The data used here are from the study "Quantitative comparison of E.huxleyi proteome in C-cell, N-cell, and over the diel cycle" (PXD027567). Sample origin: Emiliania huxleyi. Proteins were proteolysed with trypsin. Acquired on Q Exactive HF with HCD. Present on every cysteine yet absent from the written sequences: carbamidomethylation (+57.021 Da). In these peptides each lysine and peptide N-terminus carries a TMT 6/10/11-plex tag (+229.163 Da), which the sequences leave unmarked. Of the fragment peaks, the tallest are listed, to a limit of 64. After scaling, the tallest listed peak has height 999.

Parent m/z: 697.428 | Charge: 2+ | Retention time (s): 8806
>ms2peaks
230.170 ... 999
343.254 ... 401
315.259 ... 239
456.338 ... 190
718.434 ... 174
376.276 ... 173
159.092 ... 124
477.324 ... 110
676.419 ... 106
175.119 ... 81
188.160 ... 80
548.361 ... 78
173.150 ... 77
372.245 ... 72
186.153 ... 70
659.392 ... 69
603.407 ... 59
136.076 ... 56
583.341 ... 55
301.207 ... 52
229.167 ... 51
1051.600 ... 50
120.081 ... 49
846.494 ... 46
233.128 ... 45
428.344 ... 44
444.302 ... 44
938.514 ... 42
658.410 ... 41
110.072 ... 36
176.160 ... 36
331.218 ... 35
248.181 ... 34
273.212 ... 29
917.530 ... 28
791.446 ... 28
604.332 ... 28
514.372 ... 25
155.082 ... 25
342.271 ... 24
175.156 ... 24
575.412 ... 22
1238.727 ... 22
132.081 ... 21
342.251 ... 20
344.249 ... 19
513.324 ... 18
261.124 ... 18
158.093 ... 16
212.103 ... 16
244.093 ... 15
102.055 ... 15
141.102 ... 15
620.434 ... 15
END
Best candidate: LLFDQATK (0.99)
Modifications: only the fixed ones; Molecular formula: C59[13C]8H110N12[15N]2O17; Matched intensity: 70%; Order not fixed by the main ion series: none
Fragment matches: whole tag at 230.170; b1 at 343.254; a1 at 315.259; b2 at 456.338; b4 at 718.434; y1 at 376.276; y2 at 477.324; y4 at 676.419; y3 at 548.361; y4-NH3 at 659.392; b3 at 603.407; y7 at 1051.600; immonium F at 120.081; b5 at 846.494; a2 at 428.344; y6 at 938.514; y4-H2O at 658.410; b6 at 917.530; y5 at 791.446; a3 at 575.412; internal DQ at 244.093